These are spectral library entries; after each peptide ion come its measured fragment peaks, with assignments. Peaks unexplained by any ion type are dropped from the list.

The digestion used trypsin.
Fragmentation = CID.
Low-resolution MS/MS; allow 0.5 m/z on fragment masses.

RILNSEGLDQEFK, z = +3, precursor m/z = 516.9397
294.2	9	y2+
348.4	43	b6-H2O++
357.4	14	b6++
376.7	9	b7-H2O++
383.3	25	b3+
390.4	16	y6++
423.1	7	y3+
442.5	6	b8++
551.2	19	y4+
554.9	7	b10-H2O++
566.3	13	b5-H2O+
584.3	21	b5+
628.4	19	b11++
648.3	20	y5-H2O+
666.3	100	y5+
667.3	14	y5+ iso1
702.0	45	b12++
713.4	28	b6+
714.6	12	b6+ iso1
752.4	5	b7-H2O+
753.4	5	b7-NH3+
770.4	32	b7+
771.4	6	b7+ iso1
779.4	13	y6+
836.4	53	y7+
837.4	11	y7+ iso1
Confidence: confident, 99%

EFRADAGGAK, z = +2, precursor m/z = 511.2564
147.1	7	y1+
218.2	9	y2+
257.1	4	y3-H2O+
259.1	4	b2-H2O+
275.2	12	y3+
332.3	13	y4+
433.2	10	b3+
518.3	8	y6+
589.3	23	y7+
590.3	6	y7+ iso1
601.3	28	b5-H2O+
619.3	100	b5+
620.3	26	b5+ iso1
672.3	4	b6-H2O+
690.4	5	b6+
728.4	6	y8-NH3+
729.4	7	b7-H2O+
747.4	16	b7+
786.4	11	b8-H2O+
804.4	24	b8+
805.4	9	b8+ iso1
847.5	14	a9+
857.4	21	b9-H2O+
875.4	52	b9+
876.4	23	b9+ iso1
892.5	4	y9+
Confidence: confident, 99%

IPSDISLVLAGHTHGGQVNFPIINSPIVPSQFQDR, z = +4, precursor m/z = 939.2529
439.4	20	y7++
594.0	38	y10++
682.1	9	b20+++
714.6	6	b21+++
780.5	10	y6+
851.3	40	y23+++
856.0	6	y15++
857.3	100	b25+++
859.5	10	y7-H2O+
860.4	13	y7-NH3+
861.5	5	y7-NH3+ iso1
949.1	9	b19++
960.3	70	b28+++
976.6	23	y8+
1022.9	50	b20++
1071.3	13	b21++
1089.6	6	y9+
1118.8	5	b22-H2O++
1127.9	60	b22++
1184.5	49	b23++
1186.7	40	y10+
1187.6	26	y10+ iso1
1241.5	35	b24++
1276.1	30	y23++ or b25-H2O++
1285.1	70	b25++
1390.0	16	b27++
1439.7	40	b28++
Confidence: confident, 99%

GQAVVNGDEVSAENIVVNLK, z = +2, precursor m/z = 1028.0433
374.3	10	y3+
438.4	4	b5-NH3+
473.3	22	y4+
474.4	5	y4+ iso1
552.3	6	b6-NH3+
569.2	4	b6+
572.4	20	y5+
573.4	6	y5+ iso1
685.5	5	y6+
724.4	7	b8-NH3+
741.4	4	b8+
799.6	19	y7+
800.6	6	y7+ iso1
850.7	8	y16++
852.4	7	b9-H2O+
853.4	11	b9-NH3+
854.4	5	b9-NH3+ iso1
870.5	7	b9+
951.6	7	b10-H2O+
1056.5	5	b11+
1086.7	100	y10+
1087.6	54	y10+ iso1
1127.5	5	b12+
1128.5	4	b12+ iso1
1185.7	30	y11+
1186.7	20	y11+ iso1
1256.6	5	b13+
1314.8	22	y12+
1315.8	12	y12+ iso1
1429.7	8	y13+
1430.8	8	y13+ iso1
1466.8	7	b15-NH3+
1467.8	4	b15-NH3+ iso1
1483.7	12	b15+
1484.7	10	b15+ iso1
1486.8	29	y14+
1487.8	18	y14+ iso1
1565.8	7	b16-NH3+
1566.8	4	b16-NH3+ iso1
1582.7	13	b16+
1583.8	15	y15-NH3+
1584.8	7	y15-NH3+ iso1
1600.8	42	y15+
1601.9	38	y15+ iso1
1664.8	5	b17-NH3+
1681.9	13	b17+
1682.9	15	y16-NH3+
1683.9	7	y16-NH3+ iso1
1699.9	24	y16+
1700.9	20	y16+ iso1
Confidence: confident, 99%

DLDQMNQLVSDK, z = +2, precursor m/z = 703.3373
201.2	6	a2+
229.2	8	b2+
244.1	10	y2-H2O+
262.2	7	y2+
344.2	9	b3+
349.3	100	y3+
350.2	10	y3+ iso1
430.4	4	y4-H2O+
448.3	42	y4+
449.3	6	y4+ iso1
455.2	5	b4-NH3+
472.3	15	b4+
523.0	15	y9-H2O++
531.9	12	y9++
561.3	31	y5+
562.5	9	y5+ iso1
786.5	6	y7-NH3+
803.5	98	y7+
804.5	33	y7+ iso1
828.4	6	b7-NH3+
845.4	15	b7+
846.5	4	b7+ iso1
916.5	4	y8-H2O+
917.5	7	y8-NH3+
934.5	68	y8+
935.5	24	y8+ iso1
941.3	15	b8-NH3+
942.4	6	b8-NH3+ iso1
958.5	25	b8+
959.4	12	b8+ iso1
1040.5	29	b9-NH3+
1041.5	12	b9-NH3+ iso1
1045.5	5	y9-NH3+
1057.5	70	b9+
1058.5	33	b9+ iso1
1062.6	22	y9+
1063.5	8	y9+ iso1
1127.6	4	b10-NH3+
1144.7	6	b10+
1177.6	24	y10+
1178.7	9	y10+ iso1
1259.7	4	b11+
Confidence: confident, 99%

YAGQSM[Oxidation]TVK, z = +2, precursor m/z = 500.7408
207.1	24	a2+
235.2	19	b2+
292.2	3	b3+
347.3	3	y3+
374.7	3	y7-H2O++
419.4	5	y8++
420.3	5	b4+
421.4	1	b4+ iso1
581.4	28	y5+
582.4	6	y5+ iso1
709.4	6	y6+
710.4	2	y6+ iso1
748.4	3	y7-H2O+
749.4	5	y7-NH3+
750.4	1	y7-NH3+ iso1
766.4	100	y7+
767.4	27	y7+ iso1
836.4	2	b8-H2O+
837.5	14	y8+
838.6	5	y8+ iso1
854.4	2	b8+
Confidence: confident, 99%